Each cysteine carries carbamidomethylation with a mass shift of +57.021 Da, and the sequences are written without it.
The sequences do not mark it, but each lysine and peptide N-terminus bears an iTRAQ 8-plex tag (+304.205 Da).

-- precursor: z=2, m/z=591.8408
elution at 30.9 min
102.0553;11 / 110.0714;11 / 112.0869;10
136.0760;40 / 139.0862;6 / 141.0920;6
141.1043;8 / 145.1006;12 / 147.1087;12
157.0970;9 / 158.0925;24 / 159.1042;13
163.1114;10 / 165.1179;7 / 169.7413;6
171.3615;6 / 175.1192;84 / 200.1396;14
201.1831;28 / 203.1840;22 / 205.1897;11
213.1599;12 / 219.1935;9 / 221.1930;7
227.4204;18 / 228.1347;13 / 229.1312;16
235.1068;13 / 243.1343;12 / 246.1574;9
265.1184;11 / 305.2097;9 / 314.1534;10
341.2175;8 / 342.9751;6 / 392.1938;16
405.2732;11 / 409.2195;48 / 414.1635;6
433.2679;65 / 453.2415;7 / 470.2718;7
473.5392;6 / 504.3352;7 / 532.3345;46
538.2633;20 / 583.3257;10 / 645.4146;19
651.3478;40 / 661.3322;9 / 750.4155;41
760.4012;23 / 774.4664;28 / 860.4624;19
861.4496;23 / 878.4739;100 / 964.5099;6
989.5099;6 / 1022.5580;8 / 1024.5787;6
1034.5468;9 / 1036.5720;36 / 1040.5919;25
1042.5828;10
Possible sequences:
#1 QVIEYAR	99%
PTMs: only the fixed ones | Chemical formula: C46[13C]7H87N14[15N]O15 | Explained intensity: 48% | Cleavages seen: 6 of 6 | Observed mass: 1181.667 Da
Fragment ions: 175.1192: y1, 246.1574: y2, 409.2195: y3, 538.2633: y4, 651.3478: y5, 750.4155: y6, 433.2679: b1, 532.3345: b2, 774.4664: b4, 158.0925: y1-NH3, 229.1312: y2-NH3, 392.1938: y3-NH3, 405.2732: a1, 583.3257: precursor-NH3++, 213.1599: internal VI, 235.1068: internal YA, 243.1343: internal IE, 102.0553: imm(E), 112.0869: imm(R-NH3), 136.0760: imm(Y)

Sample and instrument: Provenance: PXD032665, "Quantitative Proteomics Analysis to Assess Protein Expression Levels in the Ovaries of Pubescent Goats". The sample derives from Capra hircus. Conditions of this sample: strain: Anhui white goat; material: ovary; itraq mix: prepubertal and pubertal ovaries. Enzyme used for proteolysis: trypsin. Analysis was carried out on Q Exactive HF.